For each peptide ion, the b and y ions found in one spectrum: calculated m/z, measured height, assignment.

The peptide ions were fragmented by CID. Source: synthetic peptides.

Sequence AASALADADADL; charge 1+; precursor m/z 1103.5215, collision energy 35
• 414.235 → 3.0 (b5)
• 485.272 → 9.0 (b6)
• 600.299 → 14.0 (b7)
• 619.257 → 3.0 (y6)
• 671.336 → 21.0 (b8)
• 690.294 → 9.0 (y7)
• 786.363 → 41.0 (b9)
• 803.378 → 8.0 (y8)
• 857.400 → 45.0 (b10)
• 874.415 → 4.0 (y9)
• 961.447 → 8.0 (y10)
• 972.427 → 100.0 (b11)

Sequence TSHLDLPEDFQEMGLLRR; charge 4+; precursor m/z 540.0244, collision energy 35
• 326.146 → 4.0 (b3)
• 334.174 → 4.0 (b6++)
• 334.855 → 2.0 (y8+++)
• 373.229 → 2.0 (y6++)
• 382.701 → 10.0 (b7++)
• 383.878 → 5.0 (y9+++)
• 422.220 → 2.0 (y10+++)
• 437.750 → 8.0 (y7++)
• 447.222 → 10.0 (b8++)
• 497.586 → 100.0 (y12+++)
• 501.779 → 9.0 (y8++)
• 504.735 → 5.0 (b9++)
• 554.257 → 5.0 (b5)
• 575.313 → 13.0 (y9++)
• 578.269 → 3.0 (b10++)
• 632.827 → 32.0 (y10++)
• 642.299 → 1.0 (b11++)
• 667.341 → 27.0 (b6)
• 686.014 → 1.0 (y17+++)
• 697.348 → 22.0 (y11++)
• 745.875 → 31.0 (y12++)
• 893.436 → 1.0 (b8)
• 1008.463 → 2.0 (b9)

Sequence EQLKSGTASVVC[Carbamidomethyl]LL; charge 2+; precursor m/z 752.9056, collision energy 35
• 245.186 → 8.2 (y2)
• 258.108 → 4.1 (b2)
• 371.193 → 8.2 (b3)
• 372.698 → 1.0 (b7++)
• 405.217 → 59.2 (y3)
• 499.287 → 8.2 (b4)
• 501.267 → 5.1 (b10++)
• 504.285 → 34.7 (y4)
• 550.801 → 10.2 (b11++)
• 567.813 → 12.2 (y11++)
• 586.320 → 6.1 (b5)
• 603.353 → 19.4 (y5)
• 624.355 → 12.2 (y12++)
• 630.816 → 45.9 (b12++)
• 643.341 → 7.1 (b6)
• 687.358 → 47.9 (b13++)
• 688.384 → 56.1 (y13++)
• 690.385 → 41.8 (y6)
• 744.389 → 6.1 (b7)
• 761.423 → 7.1 (y7)
• 815.426 → 25.5 (b8)
• 862.470 → 5.1 (y8)
• 902.458 → 15.3 (b9)
• 919.492 → 9.2 (y9)
• 1001.526 → 52.1 (b10)
• 1006.524 → 27.5 (y10)
• 1100.595 → 100.0 (b11)
• 1134.619 → 18.4 (y11)
• 1247.703 → 15.3 (y12)
• 1260.625 → 17.3 (b12)

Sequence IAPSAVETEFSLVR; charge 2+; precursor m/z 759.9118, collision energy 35
• 387.271 → 1.0 (y3)
• 440.250 → 1.0 (b5)
• 474.303 → 2.0 (y4)
• 539.319 → 3.0 (b6)
• 621.372 → 4.0 (y5)
• 668.361 → 100.0 (b7)
• 703.370 → 4.0 (y13++)
• 750.414 → 3.0 (y6)
• 851.462 → 3.0 (y7)
• 898.452 → 2.0 (b9)
• 980.505 → 7.0 (y8)
• 1045.520 → 2.0 (b10)
• 1079.573 → 6.0 (y9)
• 1132.552 → 2.0 (b11)
• 1150.610 → 1.0 (y10)
• 1334.695 → 2.0 (y12)
• 1344.705 → 1.0 (b13)

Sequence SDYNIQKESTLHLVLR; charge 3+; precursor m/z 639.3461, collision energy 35
• 288.203 → 10.3 (y2)
• 319.211 → 34.5 (y5++)
• 366.130 → 6.9 (b3)
• 375.753 → 6.9 (y6++)
• 387.271 → 41.4 (y3)
• 426.277 → 6.9 (y7++)
• 469.793 → 41.4 (y8++)
• 480.173 → 20.7 (b4)
• 500.355 → 100.0 (y4)
• 534.314 → 20.7 (y9++)
• 583.770 → 6.9 (b10++)
• 593.257 → 20.7 (b5)
• 598.362 → 24.1 (y10++)
• 662.391 → 37.9 (y11++)
• 708.841 → 41.4 (b12++)
• 718.933 → 58.6 (y12++)
• 721.315 → 6.9 (b6)
• 750.498 → 24.1 (y6)
• 765.383 → 27.6 (b13++)
• 775.954 → 79.3 (y13++)
• 814.918 → 10.3 (b14++)
• 849.410 → 31.0 (b7)
• 851.546 → 34.5 (y7)
• 857.486 → 58.6 (y14++)
• 871.460 → 10.3 (b15++)
• 914.999 → 3.4 (y15++)
• 938.578 → 17.2 (y8)
• 978.453 → 17.2 (b8)
• 1067.621 → 13.8 (y9)
• 1166.532 → 6.9 (b10)
• 1279.616 → 10.3 (b11)

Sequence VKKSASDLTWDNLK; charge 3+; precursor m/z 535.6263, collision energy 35
• 228.171 → 6.0 (b2)
• 260.197 → 4.0 (y2)
• 301.187 → 1.0 (b6++)
• 338.177 → 9.0 (y5++)
• 356.266 → 3.0 (b3)
• 358.701 → 30.0 (b7++)
• 374.240 → 10.0 (y3)
• 388.701 → 22.0 (y6++)
• 415.243 → 41.0 (b8++)
• 443.298 → 4.0 (b4)
• 445.243 → 6.0 (y7++)
• 465.766 → 54.0 (b9++)
• 489.267 → 40.0 (y4)
• 502.756 → 5.0 (y8++)
• 514.335 → 14.0 (b5)
• 558.806 → 10.0 (b10++)
• 601.367 → 7.0 (b6)
• 616.320 → 19.0 (b11++)
• 625.307 → 3.0 (y11++)
• 673.341 → 8.0 (b12++)
• 675.346 → 100.0 (y5)
• 689.354 → 43.0 (y12++)
• 716.394 → 15.0 (b7)
• 729.883 → 10.0 (b13++)
• 753.402 → 14.0 (y13++)
• 776.394 → 63.0 (y6)
• 829.478 → 18.0 (b8)
• 889.478 → 12.0 (y7)
• 930.525 → 6.0 (b9)
• 1004.505 → 2.0 (y8)

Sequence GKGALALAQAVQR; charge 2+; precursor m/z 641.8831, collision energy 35
• 427.266 → 33.3 (b5)
• 473.283 → 33.3 (y4)
• 498.303 → 50.0 (b6)
• 554.827 → 16.7 (b12++)
• 601.342 → 50.0 (y5)
• 611.388 → 66.7 (b7)
• 613.372 → 33.3 (y12++)
• 672.379 → 100.0 (y6)
• 682.425 → 33.3 (b8)
• 785.463 → 100.0 (y7)
• 810.483 → 33.3 (b9)
• 856.500 → 100.0 (y8)
• 881.520 → 16.7 (b10)
• 969.584 → 33.3 (y9)
• 1097.643 → 50.0 (y11)

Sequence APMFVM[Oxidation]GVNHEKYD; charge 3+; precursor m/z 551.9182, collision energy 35
• 169.097 → 3.8 (b2)
• 297.108 → 3.8 (y2)
• 300.138 → 3.8 (b3)
• 403.177 → 3.8 (y6++)
• 425.203 → 3.8 (y3)
• 447.206 → 11.5 (b4)
• 452.712 → 3.8 (y7++)
• 481.222 → 7.7 (y8++)
• 604.274 → 26.9 (y10++)
• 615.276 → 1.9 (b11++)
• 677.808 → 100.0 (y11++)
• 679.323 → 17.3 (b12++)
• 691.305 → 3.8 (y5)
• 693.310 → 3.8 (b6)
• 743.329 → 76.9 (y12++)
• 750.331 → 3.8 (b7)
• 760.855 → 1.9 (b13++)
• 791.855 → 15.4 (y13++)
• 805.348 → 3.8 (y6)

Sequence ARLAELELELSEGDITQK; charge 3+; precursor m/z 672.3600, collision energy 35
• 228.146 → 2.0 (b2)
• 245.155 → 2.0 (y4++)
• 275.171 → 5.0 (y2)
• 331.179 → 3.0 (y6++)
• 341.230 → 3.0 (b3)
• 376.219 → 40.0 (y3)
• 395.701 → 14.0 (y7++)
• 412.267 → 2.0 (b4)
• 439.217 → 5.0 (y8++)
• 448.764 → 9.0 (b8++)
• 489.303 → 3.0 (y4)
• 495.759 → 6.0 (y9++)
• 513.285 → 24.0 (b9++)
• 541.309 → 18.0 (b5)
• 560.280 → 7.0 (y10++)
• 569.827 → 40.0 (b10++)
• 604.330 → 23.0 (y5)
• 613.343 → 16.0 (b11++)
• 616.822 → 5.0 (y11++)
• 654.393 → 66.0 (b6)
• 661.352 → 70.0 (y6)
• 677.864 → 2.0 (b12++)
• 681.343 → 32.0 (y12++)
• 706.375 → 13.0 (b13++)
• 737.885 → 80.0 (y13++)
• 763.888 → 21.0 (b14++)
• 783.436 → 5.0 (b7)
• 790.394 → 20.0 (y7)
• 802.407 → 100.0 (y14++)
• 820.430 → 70.0 (b15++)
• 837.925 → 3.0 (y15++)
• 870.954 → 20.0 (b16++)
• 877.426 → 41.0 (y8)
• 894.467 → 62.0 (y16++)
• 896.520 → 11.0 (b8)
• 934.984 → 47.0 (b17++)
• 972.518 → 1.0 (y17++)
• 990.510 → 7.0 (y9)
• 1025.563 → 11.0 (b9)
• 1119.553 → 1.0 (y10)
• 1138.647 → 1.0 (b10)
• 1225.679 → 2.0 (b11)

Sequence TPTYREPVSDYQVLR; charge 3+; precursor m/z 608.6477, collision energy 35
• 199.108 → 7.0 (b2)
• 288.203 → 4.0 (y2)
• 339.700 → 5.0 (y5++)
• 374.685 → 2.0 (b6++)
• 387.271 → 11.0 (y3)
• 397.214 → 1.0 (y6++)
• 423.211 → 7.0 (b7++)
• 440.730 → 7.0 (y7++)
• 472.745 → 24.0 (b8++)
• 515.330 → 17.0 (y4)
• 516.261 → 11.0 (b9++)
• 538.790 → 4.0 (y9++)
• 573.775 → 17.0 (b10++)
• 603.312 → 10.0 (y10++)
• 619.320 → 2.0 (b5)
• 655.307 → 5.0 (b11++)
• 678.393 → 19.0 (y5)
• 681.362 → 10.0 (y11++)
• 719.336 → 5.0 (b12++)
• 748.362 → 5.0 (b6)
• 762.894 → 31.0 (y12++)
• 768.870 → 4.0 (b13++)
• 793.420 → 12.0 (y6)
• 813.418 → 100.0 (y13++)
• 825.412 → 2.0 (b14++)
• 861.944 → 12.0 (y14++)
• 880.452 → 39.0 (y7)
• 944.484 → 6.0 (b8)
• 979.521 → 1.0 (y8)
• 1031.516 → 1.0 (b9)
• 1076.573 → 2.0 (y9)
• 1146.543 → 2.0 (b10)

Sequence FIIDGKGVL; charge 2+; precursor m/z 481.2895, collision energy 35
• 261.160 → 38.0 (b2)
• 351.213 → 3.0 (y7++)
• 374.244 → 6.0 (b3)
• 416.287 → 4.0 (y4)
• 473.308 → 10.0 (y5)
• 489.271 → 2.0 (b4)
• 588.335 → 17.0 (y6)
• 701.419 → 100.0 (y7)
• 814.503 → 1.0 (y8)
• 830.477 → 13.0 (b8)